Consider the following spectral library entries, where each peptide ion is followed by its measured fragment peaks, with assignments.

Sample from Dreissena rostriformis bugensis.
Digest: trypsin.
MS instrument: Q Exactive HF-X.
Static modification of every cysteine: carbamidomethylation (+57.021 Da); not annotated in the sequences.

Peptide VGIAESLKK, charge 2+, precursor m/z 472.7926
  101.071=1102
  102.055=2040 <imm E>
  110.072=3750
  120.081=4126
  127.087=992
  129.102=10000 <a2>
  130.087=1771 <y1-NH3>
  136.076=3196
  143.118=2429
  145.061=913
  147.113=2421 <y1>
  157.097=1110 <b2>
  159.077=1003
  171.113=1030
  171.149=3076
  173.129=1238
  175.120=3948
  185.165=1426
  199.144=1209
  201.123=1147
  204.135=912
  240.135=1263
  275.209=912 <y2>
  279.134=934
  301.187=1929
  455.272=906
  487.303=936
  575.316=1868
  598.299=1138
  604.369=1140 <y5>
  616.342=1243
  629.302=1407
  657.312=1788
  675.404=3547 <y6>
  685.331=1794
  712.372=1241
  745.384=3826
  775.393=1608
  845.509=2791 <y8>
  846.350=2115
Confidence: 99%

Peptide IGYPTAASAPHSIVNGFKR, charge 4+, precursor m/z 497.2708
  110.071=1025 <imm H>
  120.081=1210 <imm F>
  129.102=1425
  136.076=10000 <imm Y>
  145.097=865 <internal-TA-CO>
  171.113=2700 <b2>
  173.092=735 <internal-TA>
  175.119=1580 <y1>
  181.097=638 <internal-PT-H2O>
  185.164=655
  187.145=758
  193.098=1161
  199.108=1313 <internal-PT>
  200.140=906
  215.138=650
  235.119=1393 <internal-PH>
  252.135=672 <internal-PTA-H2O>
  270.145=565 <internal-PTA>
  413.978=701 <y16++++>
  470.273=880
  507.307=755 <y4>
  529.297=1007 <y9++>
  551.632=627 <y16+++>
  568.819=700 <y10-H2O++>
  577.824=2788 <y10++>
  621.345=867 <y5>
  622.337=587
  656.855=1048 <y12++>
  687.857=1251
  692.376=1370 <y13++>
  720.412=1359 <y6>
  721.406=678
  727.896=2128 <y14++>
  778.419=1827 <y15++>
  779.382=1786
  780.376=1481
  833.498=1092 <y7>
  880.431=950
  920.533=2290 <y8>
  1154.642=1719 <y10>
Confidence: 99%